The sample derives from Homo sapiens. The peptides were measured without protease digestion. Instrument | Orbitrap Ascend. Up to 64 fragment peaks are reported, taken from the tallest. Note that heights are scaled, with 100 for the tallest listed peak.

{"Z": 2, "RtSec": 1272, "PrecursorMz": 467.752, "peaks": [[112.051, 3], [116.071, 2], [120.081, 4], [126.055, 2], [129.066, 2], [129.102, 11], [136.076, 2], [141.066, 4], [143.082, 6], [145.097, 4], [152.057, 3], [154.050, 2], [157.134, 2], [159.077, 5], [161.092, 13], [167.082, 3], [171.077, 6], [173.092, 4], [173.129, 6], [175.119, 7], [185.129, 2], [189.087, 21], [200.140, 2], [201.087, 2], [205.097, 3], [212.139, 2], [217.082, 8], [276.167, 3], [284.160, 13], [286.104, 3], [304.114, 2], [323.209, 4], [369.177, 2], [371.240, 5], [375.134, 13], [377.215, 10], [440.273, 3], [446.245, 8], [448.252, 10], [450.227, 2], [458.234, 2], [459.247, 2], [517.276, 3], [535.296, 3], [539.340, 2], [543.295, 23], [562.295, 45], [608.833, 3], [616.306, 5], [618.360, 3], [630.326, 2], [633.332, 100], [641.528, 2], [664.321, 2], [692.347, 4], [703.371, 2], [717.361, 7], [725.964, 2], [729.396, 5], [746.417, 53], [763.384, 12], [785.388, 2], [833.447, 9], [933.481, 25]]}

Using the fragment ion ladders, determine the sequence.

Precursor m/z 467.752, charge 2+, neutral mass 933.489 Da.

y series from the C-terminal end, starting value H2O + H+ (19.018):
y1 175.119: +156.101 = R
y2 276.167: +101.048 = T
y3 377.215: +101.048 = T
y4 448.252: +71.037 = A
y5 562.295: +114.043 = N
y6 633.332: +71.037 = A
y7 746.417: +113.085 = L/I
y8 833.447: +87.030 = S
Gap between the last y ion and the whole peptide (MH+): 101.05 = T

It matches TSIANATTR, which is 933.488 Da by calculation. Note that the steps do not separate L from I.

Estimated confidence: firm, 99%
Assignments: {"145.097": "int AT-CO", "157.134": "int IA-CO", "161.092": "a2", "171.077": "b2-H2O", "173.092": "int AT", "175.119": "y1", "185.129": "int IA", "189.087": "b2", "276.167": "y2", "284.160": "b3-H2O", "377.215": "y3", "448.252": "y4", "562.295": "y5", "616.306": "y6-NH3", "633.332": "y6", "729.396": "y7-NH3", "746.417": "y7", "833.447": "y8"}
Probable co-eluting peptide: SESSPPKAM, 2+, precursor 467.22. Ions: b2 217.082, b3 304.114, y4 446.245, y5 543.295, y6 630.326, y7 717.361